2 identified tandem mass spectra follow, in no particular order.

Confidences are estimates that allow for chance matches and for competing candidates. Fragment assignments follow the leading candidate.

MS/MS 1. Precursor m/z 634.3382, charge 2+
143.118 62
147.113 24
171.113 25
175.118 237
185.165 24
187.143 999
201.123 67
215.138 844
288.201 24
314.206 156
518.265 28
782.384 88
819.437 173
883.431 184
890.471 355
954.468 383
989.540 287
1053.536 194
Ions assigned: 175.118 -> y1 | 288.201 -> y2 | 782.384 -> y6 | 883.431 -> y7 | 954.468 -> y8 | 1053.536 -> y9 | 215.138 -> b2 | 314.206 -> b3 | 819.437 -> y7-CH4SO | 890.471 -> y8-CH4SO | 989.540 -> y9-CH4SO | 518.265 -> y9-H2O 2+ | 187.143 -> a2 | 143.118 -> internal VA-CO | 171.113 -> internal VA
Assignment: TLVATM[Oxidation]PSYLR
Confidence: high, 99%
Other contenders: nothing close

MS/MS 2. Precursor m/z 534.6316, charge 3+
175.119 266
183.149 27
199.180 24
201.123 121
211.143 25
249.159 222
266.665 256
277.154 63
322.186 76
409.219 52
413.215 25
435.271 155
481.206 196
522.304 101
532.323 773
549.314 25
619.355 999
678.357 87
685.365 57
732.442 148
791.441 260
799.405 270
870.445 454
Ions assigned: 175.119 -> y1 | 322.186 -> y2 | 435.271 -> y3 | 532.323 -> y4 | 266.665 -> y4 2+ | 619.355 -> y5 | 732.442 -> y6 | 409.219 -> b4 | 522.304 -> b5 | 685.365 -> b6 | 799.405 -> b7 | 870.445 -> b8 | 183.149 -> internal PL-CO | 201.123 -> internal TV | 211.143 -> internal PL | 249.159 -> internal LY-CO | 277.154 -> internal LY
Assignment: ATVHLYNALSPLFR
Confidence: high, 98%
Other contenders: nothing close

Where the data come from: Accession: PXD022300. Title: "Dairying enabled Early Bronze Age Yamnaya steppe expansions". Experimental condition: organism: Homo sapiens; material: dental calculus (ancient). Protease used: trypsin. Instrument = Q Exactive HF.